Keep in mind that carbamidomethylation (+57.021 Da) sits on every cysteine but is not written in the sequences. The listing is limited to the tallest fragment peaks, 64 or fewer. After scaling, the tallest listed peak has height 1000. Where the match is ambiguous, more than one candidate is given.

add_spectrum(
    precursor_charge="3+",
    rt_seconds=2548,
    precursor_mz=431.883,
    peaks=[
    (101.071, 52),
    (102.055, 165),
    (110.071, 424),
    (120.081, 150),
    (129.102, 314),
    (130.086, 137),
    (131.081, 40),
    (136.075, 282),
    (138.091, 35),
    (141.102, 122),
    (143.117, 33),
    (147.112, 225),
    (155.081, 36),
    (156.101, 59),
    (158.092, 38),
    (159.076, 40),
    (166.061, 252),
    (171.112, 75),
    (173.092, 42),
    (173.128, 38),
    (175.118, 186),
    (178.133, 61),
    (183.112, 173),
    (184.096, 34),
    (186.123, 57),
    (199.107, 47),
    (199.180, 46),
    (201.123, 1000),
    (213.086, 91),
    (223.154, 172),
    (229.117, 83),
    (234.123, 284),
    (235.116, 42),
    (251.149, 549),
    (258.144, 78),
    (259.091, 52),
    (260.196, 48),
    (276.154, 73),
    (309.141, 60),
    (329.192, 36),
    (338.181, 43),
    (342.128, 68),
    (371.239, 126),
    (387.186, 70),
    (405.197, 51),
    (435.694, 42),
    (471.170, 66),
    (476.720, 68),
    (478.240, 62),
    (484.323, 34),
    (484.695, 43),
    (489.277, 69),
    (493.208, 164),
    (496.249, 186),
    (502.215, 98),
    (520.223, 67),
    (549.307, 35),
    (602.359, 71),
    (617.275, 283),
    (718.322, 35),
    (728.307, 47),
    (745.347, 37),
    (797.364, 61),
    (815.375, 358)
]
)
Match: DLLHPTPDEEK
Assignment confidence: confident
Calculated monoisotopic mass: 1292.6248 Da | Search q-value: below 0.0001 | Protein: 40S ribosomal protein S27 (rps27.2, A0A671WDT8) | Organism: Sparus aurata
Matched peaks: 147.112 -> y(1); 276.154 -> y(2); 405.197 -> y(3); 520.223 -> y(4); 617.275 -> y(5); 309.141 -> y(5)^2; 718.322 -> y(6); 815.375 -> y(7); 476.720 -> y(8)^2; 229.117 -> b(2); 129.102 -> y(1)-H2O; 130.086 -> y(1)-NH3; 258.144 -> y(2)-H2O; 387.186 -> y(3)-H2O; 502.215 -> y(4)-H2O; 797.364 -> y(7)-H2O; 201.123 -> a(2); 171.112 -> PT-CO internal; 199.107 -> PT internal; 213.086 -> PD internal; 223.154 -> LH-CO internal; 235.116 -> HP internal; 251.149 -> LH internal; 259.091 -> EE internal; 342.128 -> PDE internal; 471.170 -> PDEE internal; 102.055 -> E immonium; 110.071 -> H immonium

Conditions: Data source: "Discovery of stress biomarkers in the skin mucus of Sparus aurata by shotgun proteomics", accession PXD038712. Origin (species): Sparus aurata. Sample conditions: material: skin mucus; treatment: hypoxia. The peptides come from proteins digested with trypsin. Recorded on Q Exactive.